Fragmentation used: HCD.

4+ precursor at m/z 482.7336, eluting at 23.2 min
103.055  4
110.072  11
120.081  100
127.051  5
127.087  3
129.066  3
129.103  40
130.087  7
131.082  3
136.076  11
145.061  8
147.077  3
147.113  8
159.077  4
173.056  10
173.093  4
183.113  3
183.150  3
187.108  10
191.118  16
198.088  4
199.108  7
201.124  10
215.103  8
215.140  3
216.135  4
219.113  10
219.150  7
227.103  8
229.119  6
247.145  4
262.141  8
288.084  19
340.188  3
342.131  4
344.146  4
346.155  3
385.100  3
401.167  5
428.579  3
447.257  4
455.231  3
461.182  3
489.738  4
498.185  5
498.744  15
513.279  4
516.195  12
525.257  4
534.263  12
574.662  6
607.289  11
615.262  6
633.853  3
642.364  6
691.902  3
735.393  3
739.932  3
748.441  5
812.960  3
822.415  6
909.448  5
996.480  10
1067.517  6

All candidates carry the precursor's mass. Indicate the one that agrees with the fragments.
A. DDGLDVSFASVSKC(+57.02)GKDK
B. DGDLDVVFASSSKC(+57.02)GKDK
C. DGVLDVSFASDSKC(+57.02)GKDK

Best fit: B

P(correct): 0.99
Peak identities: 147.11 (y1), 262.14 (y2), 447.26 (y4), 607.29 (y5), 822.42 (y7), 909.45 (y8), 455.23 (y8^2), 996.48 (y9), 498.74 (y9^2), 1067.52 (y10), 534.26 (y10^2), 173.06 (b2), 288.08 (b3), 401.17 (b4), 516.20 (b5), 615.26 (b6), 129.10 (y1-H2O), 130.09 (y1-NH3), 187.11 (y3-NH3^2), 489.74 (y9-H2O^2), 525.26 (y10-H2O^2), 498.19 (b5-H2O), 145.06 (a2), 131.08 (int AS-CO), 159.08 (int AS), 191.12 (int FA-CO), 201.12 (int DL-CO), 215.10 (int DV), 216.14 (int SK), 219.11 (int FA), 219.15 (int VF-CO), 229.12 (int DL), 247.15 (int VF), 344.15 (int DLD), 346.16 (int KC(+57.02)G), 461.18 (int C(+57.02)GKD), 120.08 (immonium F)